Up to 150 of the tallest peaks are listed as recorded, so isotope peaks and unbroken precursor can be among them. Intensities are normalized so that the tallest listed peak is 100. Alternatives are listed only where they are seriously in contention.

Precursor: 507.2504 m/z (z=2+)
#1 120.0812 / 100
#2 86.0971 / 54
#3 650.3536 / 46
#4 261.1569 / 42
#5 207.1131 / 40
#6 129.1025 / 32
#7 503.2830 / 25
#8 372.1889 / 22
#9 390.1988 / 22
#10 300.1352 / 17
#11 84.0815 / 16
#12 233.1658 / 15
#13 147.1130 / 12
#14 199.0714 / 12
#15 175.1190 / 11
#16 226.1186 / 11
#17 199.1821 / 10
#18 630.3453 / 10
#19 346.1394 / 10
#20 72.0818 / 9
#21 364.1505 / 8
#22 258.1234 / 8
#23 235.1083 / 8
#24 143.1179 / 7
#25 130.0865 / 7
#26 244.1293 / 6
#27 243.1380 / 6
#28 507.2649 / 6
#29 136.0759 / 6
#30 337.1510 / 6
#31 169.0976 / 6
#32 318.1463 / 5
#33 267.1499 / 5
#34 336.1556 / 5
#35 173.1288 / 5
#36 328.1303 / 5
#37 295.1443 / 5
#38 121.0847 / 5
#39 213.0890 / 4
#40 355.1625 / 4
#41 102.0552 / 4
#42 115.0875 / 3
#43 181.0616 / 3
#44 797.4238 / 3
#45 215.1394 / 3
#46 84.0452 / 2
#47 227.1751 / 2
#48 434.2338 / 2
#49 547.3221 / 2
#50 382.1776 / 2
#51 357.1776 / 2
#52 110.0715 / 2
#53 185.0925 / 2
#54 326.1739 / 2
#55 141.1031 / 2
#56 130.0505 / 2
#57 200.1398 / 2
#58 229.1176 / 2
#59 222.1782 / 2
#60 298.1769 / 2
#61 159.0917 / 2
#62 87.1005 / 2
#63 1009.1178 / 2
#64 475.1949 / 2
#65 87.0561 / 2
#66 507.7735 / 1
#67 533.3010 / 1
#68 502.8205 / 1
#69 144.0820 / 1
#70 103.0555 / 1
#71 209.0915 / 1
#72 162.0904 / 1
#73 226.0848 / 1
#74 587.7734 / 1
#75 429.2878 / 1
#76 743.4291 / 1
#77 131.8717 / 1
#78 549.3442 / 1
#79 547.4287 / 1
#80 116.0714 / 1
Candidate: (ac)-SSFFIENK, almost certain
Elemental formula: C47H68N10O15
Calculated monoisotopic mass: 1012.4866 Da
Mass error: -0.3 ppm
Explained intensity: 72%
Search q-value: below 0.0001
Precursor neutral mass: 1012.486 Da
Assigned peaks:
84.0452  E-H2O immonium
84.0815  K-NH3 immonium
86.0971  L/I immonium
87.0561  N immonium
87.1005  L/I immonium M+1
102.0552  a1
120.0812  F immonium
121.0847  F immonium M+1
129.1025  y1-H2O
130.0505  b1
130.0865  y1-NH3
147.1130  y1
199.0714  b2-H2O
207.1131  int(SF-CO)
235.1083  int(SF)
243.1380  y4-H2O++
244.1293  y2-NH3
261.1569  y2
267.1499  int(FF-CO)
295.1443  int(FF)
336.1556  a3
346.1394  b3-H2O
357.1776  int(IEN)
364.1505  b3
372.1889  y3-H2O
382.1776  int(SFF)
390.1988  y3
503.2830  y4
650.3536  y5
797.4238  y6

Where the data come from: The sample was prepared from Verticillium dahliae JR2. Experimental condition: strain: JR2; material: mycelium; medium: potato dextrose medium; time: 72 h growth; extract: GFP-Trap affinity pull-down. Enzymatic digestion was performed using trypsin. These spectra were measured on Q Exactive HF. Where isotope peaks gave a fragment's charge, it was converted to its singly charged m/z.